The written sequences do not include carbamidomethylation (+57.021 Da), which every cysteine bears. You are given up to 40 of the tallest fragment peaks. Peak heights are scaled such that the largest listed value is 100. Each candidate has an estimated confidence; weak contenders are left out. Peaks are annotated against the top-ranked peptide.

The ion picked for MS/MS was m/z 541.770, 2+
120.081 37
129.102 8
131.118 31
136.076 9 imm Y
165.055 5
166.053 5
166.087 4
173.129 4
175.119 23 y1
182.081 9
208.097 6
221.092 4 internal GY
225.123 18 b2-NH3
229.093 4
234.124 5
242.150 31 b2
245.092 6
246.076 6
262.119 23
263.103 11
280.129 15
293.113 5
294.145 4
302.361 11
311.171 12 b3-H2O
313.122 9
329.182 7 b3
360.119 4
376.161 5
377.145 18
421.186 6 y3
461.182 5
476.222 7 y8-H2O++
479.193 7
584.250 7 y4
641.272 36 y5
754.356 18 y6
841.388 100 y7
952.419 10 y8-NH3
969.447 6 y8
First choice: IQSIGYMDR [near certain]
Mods: none | Formula: C46H75N13O15S | Intensity explained: 54% | Bonds covered: 7 of 8 | Order not fixed by the main ion series: M7-D8

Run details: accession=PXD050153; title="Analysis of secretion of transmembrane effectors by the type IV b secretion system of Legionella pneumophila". The specimen is from Legionella pneumophila. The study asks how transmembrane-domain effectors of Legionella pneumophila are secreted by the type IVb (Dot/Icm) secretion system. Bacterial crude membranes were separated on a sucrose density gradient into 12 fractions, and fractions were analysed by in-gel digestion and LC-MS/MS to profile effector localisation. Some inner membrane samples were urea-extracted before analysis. Proteolysis was carried out with trypsin. Instrument = Q Exactive; fragmentation = HCD.